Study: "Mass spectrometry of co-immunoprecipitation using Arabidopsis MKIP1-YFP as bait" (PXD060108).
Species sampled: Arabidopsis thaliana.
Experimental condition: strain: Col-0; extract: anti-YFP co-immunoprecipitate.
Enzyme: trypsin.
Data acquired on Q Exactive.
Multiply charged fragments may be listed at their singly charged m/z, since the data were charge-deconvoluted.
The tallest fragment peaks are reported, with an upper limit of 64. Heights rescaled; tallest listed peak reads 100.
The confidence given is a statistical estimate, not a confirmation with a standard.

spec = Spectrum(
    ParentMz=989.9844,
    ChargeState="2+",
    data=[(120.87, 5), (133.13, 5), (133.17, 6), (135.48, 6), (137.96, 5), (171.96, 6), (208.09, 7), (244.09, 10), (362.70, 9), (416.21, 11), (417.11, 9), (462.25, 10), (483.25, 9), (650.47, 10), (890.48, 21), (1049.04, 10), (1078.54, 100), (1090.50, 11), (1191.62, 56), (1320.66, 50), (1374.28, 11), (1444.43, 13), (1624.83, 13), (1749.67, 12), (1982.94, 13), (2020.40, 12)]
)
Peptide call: TSNLNEELGMVDTILSDK
Certainty: probable
Next best: none close
PTMs: none
Chemical formula: C82H139N21O33S
Calculated mass: 1977.9565 Da
Bond coverage: 6 of 17
Observed mass: 1977.954 Da
Stretches of unproven order: T1-L4, N5-E6, G9-M10, V11-I14, L15-K18
Fragment matches: int NE (244.09), b4 (416.21), y4 (462.25), y8 (890.48), y10 (1078.54), y11 (1191.62), y12 (1320.66)